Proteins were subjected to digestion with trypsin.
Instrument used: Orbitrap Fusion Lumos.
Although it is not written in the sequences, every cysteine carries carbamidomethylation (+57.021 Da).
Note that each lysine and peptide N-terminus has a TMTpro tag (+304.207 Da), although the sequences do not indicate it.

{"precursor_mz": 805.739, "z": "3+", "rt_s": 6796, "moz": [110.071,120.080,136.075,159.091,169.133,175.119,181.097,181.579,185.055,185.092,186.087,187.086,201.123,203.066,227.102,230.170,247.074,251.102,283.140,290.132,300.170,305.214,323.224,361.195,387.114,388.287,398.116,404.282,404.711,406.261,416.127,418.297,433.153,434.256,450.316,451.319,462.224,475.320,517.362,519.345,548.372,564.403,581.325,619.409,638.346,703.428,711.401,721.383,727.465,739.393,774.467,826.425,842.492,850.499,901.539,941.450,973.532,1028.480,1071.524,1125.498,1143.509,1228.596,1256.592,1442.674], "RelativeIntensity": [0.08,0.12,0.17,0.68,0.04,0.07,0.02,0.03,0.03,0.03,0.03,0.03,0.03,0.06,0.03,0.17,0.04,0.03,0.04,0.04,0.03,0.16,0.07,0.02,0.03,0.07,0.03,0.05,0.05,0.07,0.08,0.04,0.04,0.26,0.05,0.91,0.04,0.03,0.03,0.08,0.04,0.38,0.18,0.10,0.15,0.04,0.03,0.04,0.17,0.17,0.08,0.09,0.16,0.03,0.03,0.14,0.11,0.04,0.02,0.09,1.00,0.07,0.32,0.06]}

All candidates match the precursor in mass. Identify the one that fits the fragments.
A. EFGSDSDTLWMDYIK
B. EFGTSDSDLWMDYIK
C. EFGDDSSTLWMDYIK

B

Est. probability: 99%
Assigned peaks:
451.319: y1
564.403: y2
727.465: y3
842.492: y4
973.532: y5
434.256: b1
581.325: b2
638.346: b3
739.393: b4
826.425: b5
941.450: b6
1028.480: b7
1143.509: b8
1256.592: b9
1442.674: b10
721.383: b4-H2O
1125.498: b8-H2O
406.261: a1
711.401: a4
1228.596: a9
185.055: int(SD-H2O)
203.066: int(SD)
247.074: int(MD)
300.170: int(LW)
433.153: int(WMD)
120.080: Imm-F
136.075: Imm-Y
159.091: Imm-W
305.214: intact tag